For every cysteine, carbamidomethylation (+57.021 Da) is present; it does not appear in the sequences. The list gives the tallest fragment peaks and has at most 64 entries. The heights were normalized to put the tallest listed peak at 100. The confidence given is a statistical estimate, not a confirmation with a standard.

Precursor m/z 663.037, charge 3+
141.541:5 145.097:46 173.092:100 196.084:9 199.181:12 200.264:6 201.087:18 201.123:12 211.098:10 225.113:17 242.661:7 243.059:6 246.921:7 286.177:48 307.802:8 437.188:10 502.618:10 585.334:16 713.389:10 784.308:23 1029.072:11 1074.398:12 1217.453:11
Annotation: b2 +TA 173.09; b3 +L 286.18; b6 +LDA 585.33; b8 +AG 713.39; y2-H2O 201.12; a2 145.10; AE internal 201.09
Peptide: TALLDAAGVASLLTTAEAVVT [0.60]; else another sequence or form [0.40]
Measured neutral mass: 1986.089 Da

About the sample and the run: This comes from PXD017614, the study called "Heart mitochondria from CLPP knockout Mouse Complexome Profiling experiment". Sample source (organism): Mus musculus. Conditions of this sample: material: heart mitochondria; extract: digitonin, BN-PAGE gel slices. Proteins were cut into peptides with trypsin. For these measurements the instrument was Q Exactive. These are deconvoluted peaks, so an ion of higher charge, the precursor included, can appear at its 1+ m/z.